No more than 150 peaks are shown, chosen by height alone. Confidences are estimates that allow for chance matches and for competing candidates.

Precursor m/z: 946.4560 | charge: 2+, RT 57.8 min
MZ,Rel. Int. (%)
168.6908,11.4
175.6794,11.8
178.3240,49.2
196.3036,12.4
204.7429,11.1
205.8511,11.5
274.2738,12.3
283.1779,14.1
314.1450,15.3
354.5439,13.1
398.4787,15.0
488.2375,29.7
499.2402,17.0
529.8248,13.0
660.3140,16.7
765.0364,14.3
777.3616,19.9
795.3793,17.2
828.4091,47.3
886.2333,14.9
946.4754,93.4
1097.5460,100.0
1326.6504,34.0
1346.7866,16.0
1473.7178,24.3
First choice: PSFSFGTAPTAPATAPEDK (confidence 0.90)
Mods: none
Chemical formula: C85H126N20O29
Calculated mass: 1890.9000 Da
Mass error: -1.3 ppm
Explained intensity: 45%
Neutral mass: 1890.897 Da
Labelled peaks: 1097.5460: y11 | 828.4091: y8 | 1326.6504: y14 | 488.2375: y4 | 1473.7178: y15 | 777.3616: b8-H2O | 660.3140: y6 | 314.1450: b3-H2O

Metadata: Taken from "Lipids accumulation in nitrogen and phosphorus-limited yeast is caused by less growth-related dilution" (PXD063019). The study covers Yarrowia lipolytica and Rhodotorula toruloides. The sample: strain: IFO0880; material: cells; method: label-free data-dependent acquisition, Orbitrap Fusion Lumos. Digestion: trypsin. Ions fragmented via HCD.